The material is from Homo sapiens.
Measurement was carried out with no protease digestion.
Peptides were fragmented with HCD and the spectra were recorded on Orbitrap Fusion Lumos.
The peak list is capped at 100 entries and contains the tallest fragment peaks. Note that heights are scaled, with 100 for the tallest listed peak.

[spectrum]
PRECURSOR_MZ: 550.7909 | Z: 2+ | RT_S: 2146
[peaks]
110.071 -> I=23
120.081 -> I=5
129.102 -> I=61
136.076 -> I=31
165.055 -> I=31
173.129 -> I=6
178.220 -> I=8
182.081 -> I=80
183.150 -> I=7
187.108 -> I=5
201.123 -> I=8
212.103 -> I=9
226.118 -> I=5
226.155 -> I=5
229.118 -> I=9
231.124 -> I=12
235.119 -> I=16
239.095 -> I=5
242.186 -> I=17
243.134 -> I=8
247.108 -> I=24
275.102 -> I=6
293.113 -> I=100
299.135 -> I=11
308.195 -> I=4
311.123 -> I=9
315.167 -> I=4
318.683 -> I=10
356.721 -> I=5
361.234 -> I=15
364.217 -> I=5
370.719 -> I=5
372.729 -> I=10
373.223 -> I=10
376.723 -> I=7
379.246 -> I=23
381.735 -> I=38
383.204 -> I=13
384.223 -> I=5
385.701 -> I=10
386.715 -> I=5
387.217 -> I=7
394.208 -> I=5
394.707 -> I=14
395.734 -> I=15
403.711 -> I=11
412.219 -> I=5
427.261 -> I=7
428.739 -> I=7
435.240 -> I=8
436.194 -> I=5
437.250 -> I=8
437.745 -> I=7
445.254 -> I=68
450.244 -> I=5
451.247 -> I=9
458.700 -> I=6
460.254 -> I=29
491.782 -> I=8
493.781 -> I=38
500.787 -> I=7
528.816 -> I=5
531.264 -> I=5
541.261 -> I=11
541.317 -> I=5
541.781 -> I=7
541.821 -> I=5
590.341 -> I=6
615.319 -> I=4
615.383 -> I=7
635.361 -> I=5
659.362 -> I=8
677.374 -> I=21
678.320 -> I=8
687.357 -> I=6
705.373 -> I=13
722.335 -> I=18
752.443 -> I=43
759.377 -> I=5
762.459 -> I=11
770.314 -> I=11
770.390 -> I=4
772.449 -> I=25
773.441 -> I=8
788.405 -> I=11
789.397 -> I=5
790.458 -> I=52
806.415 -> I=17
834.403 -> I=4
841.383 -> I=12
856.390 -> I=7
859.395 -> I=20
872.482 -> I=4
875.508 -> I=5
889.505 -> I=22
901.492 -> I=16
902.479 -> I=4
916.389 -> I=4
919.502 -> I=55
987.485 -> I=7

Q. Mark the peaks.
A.
- y2-H2O, 293.113
- y1, 182.081
- b8, 919.502
- b7, 790.458
- Y immonium, 136.076
- b8 2+, 460.254
- b7-H2O, 772.449
- b3, 379.246
- H immonium, 110.071
- b6, 677.374
- y7, 859.395
- y6, 722.335
- b2, 242.186
- b8-H2O, 901.492
- internal HP, 235.119
- b3-H2O, 361.234
- b7 2+, 395.734
- y7-H2O, 841.383
- internal PNS, 299.135
- internal PNSIE, 541.261
- a7, 762.459
- y2, 311.123
- b8-H2O 2+, 451.247
- internal PN, 212.103
- b6-H2O, 659.362
- internal SI, 201.123
- internal IE, 243.134
- precursor-H2O 2+, 541.781
- b7-NH3 2+, 387.217
- y8, 987.485
- internal SI-CO, 173.129
- b5, 590.341
- internal HPNS, 436.194
- internal PNSI, 412.219
- b8-NH3, 902.479
- internal NSI, 315.167

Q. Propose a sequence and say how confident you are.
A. IKHPNSIEY
Probability: 99%
Other candidates: -